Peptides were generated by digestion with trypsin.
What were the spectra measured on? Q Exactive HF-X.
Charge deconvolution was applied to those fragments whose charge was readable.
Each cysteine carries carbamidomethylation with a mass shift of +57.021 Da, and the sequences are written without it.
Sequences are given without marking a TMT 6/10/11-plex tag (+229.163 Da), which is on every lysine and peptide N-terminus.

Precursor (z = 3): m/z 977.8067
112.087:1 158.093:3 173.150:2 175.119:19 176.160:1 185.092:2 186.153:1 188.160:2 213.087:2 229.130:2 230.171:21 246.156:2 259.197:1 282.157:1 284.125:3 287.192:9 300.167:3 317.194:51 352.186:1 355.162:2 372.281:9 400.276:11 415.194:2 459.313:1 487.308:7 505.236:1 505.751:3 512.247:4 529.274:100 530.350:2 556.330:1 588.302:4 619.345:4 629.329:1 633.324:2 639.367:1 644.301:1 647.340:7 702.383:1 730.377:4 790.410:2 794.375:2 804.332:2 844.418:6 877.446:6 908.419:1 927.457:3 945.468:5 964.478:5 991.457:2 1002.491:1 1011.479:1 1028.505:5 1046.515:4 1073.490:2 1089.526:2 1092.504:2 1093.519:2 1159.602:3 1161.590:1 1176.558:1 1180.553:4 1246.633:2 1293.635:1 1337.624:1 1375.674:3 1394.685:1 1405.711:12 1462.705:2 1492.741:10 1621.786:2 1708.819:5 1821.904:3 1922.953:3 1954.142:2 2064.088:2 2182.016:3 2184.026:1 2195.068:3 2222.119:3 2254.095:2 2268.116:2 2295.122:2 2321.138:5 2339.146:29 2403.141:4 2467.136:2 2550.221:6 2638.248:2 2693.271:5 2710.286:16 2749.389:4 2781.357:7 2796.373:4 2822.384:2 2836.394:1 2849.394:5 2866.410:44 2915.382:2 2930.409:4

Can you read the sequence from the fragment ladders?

For precursor m/z 977.8067 and charge 3+: neutral mass 2930.398 Da.

y-ion series, C-terminus onward, starting at 19.018 (water plus a proton):
y1 175.119: +156.101 = R
y2 246.156: +71.037 = A
y3 317.194: +71.038 = A
y5 529.274: +212.080 = possibly D + P (order not shown)
y6 644.301: +115.027 = D
y7 804.332: +160.031 = C(+57.02)
y8 1161.590: +357.258 = K(+229.16)
y10 1405.711: +244.121 = possibly F + P, or L/I + M (order not shown)
y11 1492.741: +87.030 = S
y12 1621.786: +129.045 = E
y13 1708.819: +87.033 = S
y14 1821.904: +113.085 = L/I
y15 1922.953: +101.049 = T
Intact peptide (MH+) less the final y ion: 1008.45 = a gap, not read here

The b-ion series, read from the N-terminus, with a start of 1.007 (one proton):
b1 287.192: +286.185 = G with the terminal +229.16
b2 400.276: +113.084 = L/I
b3 487.308: +87.032 = S
b4 647.340: +160.032 = C(+57.02)
b5 794.375: +147.035 = M(+15.99)
b6 908.419: +114.044 = N
b(n) 2403.141: +1494.722 = a gap, not read here

Given the precursor mass, the b ion at 908.419 and the y ion at 1922.953 break bonds that are 101.04 apart: T

These steps get as far as GLSCM[Oxidation]NTTLSES[244.121 Da]KCD[212.080 Da]AAR, leaving the gaps open. Leu and Ile weigh the same, so both are written L.

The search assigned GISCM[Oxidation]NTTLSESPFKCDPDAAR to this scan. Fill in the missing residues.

- PF: calculated 244.121, observed 244.121
- PD: calculated 212.080, observed 212.080
Whole peptide: calculated 2930.398 Da, measured 2930.398.

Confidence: 99%
Interpreted peaks: imm R-NH3 (112.087), y1-NH3 (158.093), y1 (175.119), int SP (185.092), int DP (213.087), y2-NH3 (229.130), cleaved tag (230.171), y2 (246.156), a1 (259.197), int PDA (284.125), b1 (287.192), y3-NH3 (300.167), y3 (317.194), int PDAA (355.162), a2 (372.281), b2 (400.276), y4-NH3 (415.194), a3 (459.313), b3 (487.308), y5-NH3 (512.247), y5 (529.274), a4 (619.345), b4-H2O (629.329), int KCD (633.324), y6 (644.301), b4 (647.340), b5-CH4SO (730.377), b5 (794.375), y7 (804.332), b6-CH4SO (844.418), int PFKCD (877.446), b6 (908.419), b7-CH4SO (945.468), b7-H2O (991.457), b8-CH4SO (1046.515), b8-H2O (1092.504), b9-CH4SO (1159.602), y8 (1161.590), b10-CH4SO (1246.633), b11-CH4SO (1375.674), y10 (1405.711), b12-CH4SO (1462.705), y11 (1492.741), y12 (1621.786), y13 (1708.819), y14 (1821.904), y15 (1922.953), b15-CH4SO (2064.088), b17-CH4SO (2339.146), b17 (2403.141)